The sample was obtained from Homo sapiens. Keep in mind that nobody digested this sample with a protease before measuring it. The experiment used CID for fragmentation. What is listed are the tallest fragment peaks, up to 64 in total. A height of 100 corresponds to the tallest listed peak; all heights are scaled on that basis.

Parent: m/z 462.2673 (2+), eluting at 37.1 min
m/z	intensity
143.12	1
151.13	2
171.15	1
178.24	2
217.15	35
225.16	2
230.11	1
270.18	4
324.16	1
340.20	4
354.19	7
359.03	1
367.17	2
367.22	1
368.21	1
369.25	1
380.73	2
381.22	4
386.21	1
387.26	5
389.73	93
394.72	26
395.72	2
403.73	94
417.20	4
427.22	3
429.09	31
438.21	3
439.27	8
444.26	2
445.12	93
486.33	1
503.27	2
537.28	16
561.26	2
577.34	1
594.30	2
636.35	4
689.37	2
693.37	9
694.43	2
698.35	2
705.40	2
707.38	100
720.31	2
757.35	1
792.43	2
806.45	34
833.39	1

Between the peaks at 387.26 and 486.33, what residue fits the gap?
A difference of 99.07 is observed; it matches valine (V), residue mass 99.07.

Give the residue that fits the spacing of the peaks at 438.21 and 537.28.
Delta = 99.07; match: valine (V) (residue mass 99.07).

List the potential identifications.
* TQHAVGIVV (0.99)

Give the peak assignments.
217.15 y(2) +VV, 387.26 y(4) +GI, 486.33 y(5) +V, 694.43 y(7) +HA, 230.11 b(2) +TQ, 367.17 b(3) +H, 438.21 b(4) +A, 537.28 b(5) +V, 594.30 b(6) +G, 707.38 b(7) +I, 354.19 b(7)(2+), 806.45 b(8) +V, 403.73 b(8)(2+), 369.25 y(4)-H2O, 689.37 b(7)-H2O, 394.72 b(8)-H2O(2+), 270.18 VGI internal

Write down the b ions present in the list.
b2, b3, b4, b5, b6, b7 and b8.